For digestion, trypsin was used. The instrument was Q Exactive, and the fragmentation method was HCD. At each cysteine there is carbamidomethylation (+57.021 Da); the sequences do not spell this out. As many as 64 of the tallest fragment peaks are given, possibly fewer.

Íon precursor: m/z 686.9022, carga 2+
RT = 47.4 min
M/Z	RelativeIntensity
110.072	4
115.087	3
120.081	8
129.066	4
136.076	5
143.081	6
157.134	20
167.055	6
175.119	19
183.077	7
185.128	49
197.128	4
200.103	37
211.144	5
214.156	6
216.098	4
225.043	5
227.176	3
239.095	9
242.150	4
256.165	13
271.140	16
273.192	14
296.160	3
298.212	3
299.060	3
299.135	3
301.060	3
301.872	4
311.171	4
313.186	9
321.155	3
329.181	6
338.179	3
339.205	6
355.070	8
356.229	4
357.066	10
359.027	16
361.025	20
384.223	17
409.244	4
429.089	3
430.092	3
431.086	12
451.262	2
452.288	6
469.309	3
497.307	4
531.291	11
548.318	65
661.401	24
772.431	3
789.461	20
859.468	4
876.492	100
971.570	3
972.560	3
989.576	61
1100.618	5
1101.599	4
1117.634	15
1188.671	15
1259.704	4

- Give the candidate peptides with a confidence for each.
  LAAQLSQLPLYR - 99%

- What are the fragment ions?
  876.492 y_7, 548.318 y_4, 989.576 y_8, 185.128 b_2, 200.103 AQ internal, 661.401 y_5, 789.461 y_6, 157.134 a_2, 175.119 y_1, 384.223 b_4, 271.140 AAQ internal, 1188.671 y_10, 1117.634 y_9, 256.165 b_3, 531.291 y_4-NH3, 313.186 AQL internal, 452.288 QLPL internal, 214.156 QL-CO internal, 329.181 QLS internal, 143.081 AA internal, 339.205 QLP internal, 1100.618 y_9-NH3, 136.076 imm(Y), 211.144 LP internal, 497.307 b_5, 356.229 a_4, 1259.704 y_11, 242.150 QL internal, 859.468 y_7-NH3, 311.171 QLS-H2O internal, 216.098 SQ internal, 772.431 y_6-NH3, 321.155 y_2-NH3, 115.087 AA-CO internal, 971.570 y_8-H2O, 338.179 y_2, 469.309 a_5, 451.262 y_3

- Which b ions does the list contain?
  b2, b3, b4 and b5.

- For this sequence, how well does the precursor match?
  Since the calculated m/z is 686.9010, the error works out to +1.8 ppm.

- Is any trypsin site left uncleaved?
  Zero.